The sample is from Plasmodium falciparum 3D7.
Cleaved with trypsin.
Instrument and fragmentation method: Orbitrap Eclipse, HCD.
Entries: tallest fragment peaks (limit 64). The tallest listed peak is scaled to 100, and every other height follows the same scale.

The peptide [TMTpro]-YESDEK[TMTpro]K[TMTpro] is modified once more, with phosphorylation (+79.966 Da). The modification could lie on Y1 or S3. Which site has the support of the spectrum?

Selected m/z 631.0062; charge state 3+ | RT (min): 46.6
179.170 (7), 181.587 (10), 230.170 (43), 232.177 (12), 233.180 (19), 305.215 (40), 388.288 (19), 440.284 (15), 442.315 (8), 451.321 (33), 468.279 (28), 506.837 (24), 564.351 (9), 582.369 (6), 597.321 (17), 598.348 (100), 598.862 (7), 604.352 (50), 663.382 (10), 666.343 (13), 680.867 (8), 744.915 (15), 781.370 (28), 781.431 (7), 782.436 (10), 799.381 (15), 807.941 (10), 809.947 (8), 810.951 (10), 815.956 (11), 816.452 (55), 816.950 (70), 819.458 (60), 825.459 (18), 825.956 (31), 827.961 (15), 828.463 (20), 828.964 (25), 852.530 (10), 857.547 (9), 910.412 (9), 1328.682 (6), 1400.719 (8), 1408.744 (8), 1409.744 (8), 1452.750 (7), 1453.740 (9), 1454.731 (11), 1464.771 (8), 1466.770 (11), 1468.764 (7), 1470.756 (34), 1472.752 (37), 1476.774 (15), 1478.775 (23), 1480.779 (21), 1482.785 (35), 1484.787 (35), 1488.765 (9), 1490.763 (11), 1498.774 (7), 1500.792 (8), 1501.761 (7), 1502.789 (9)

The modification is on S3: [TMTpro]-YES[Phospho]DEK[TMTpro]K[TMTpro]. For b1+ at 468.279 and b2+ at 597.321, S3 gives a match and placement on Y1 gives none.

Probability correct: 0.99
Peak identities:
598.348 → parent-H3PO4+++
305.215 → intact tag
451.321 → y1+
781.370 → b4-H3PO4+
468.279 → b1+
506.837 → y3++
597.321 → b2+
440.284 → a1+
666.343 → b3-H3PO4+
663.382 → y6-H3PO4++
564.351 → y4++
910.412 → b5-H3PO4+
442.315 → y2++
598.862 → y5-H3PO4++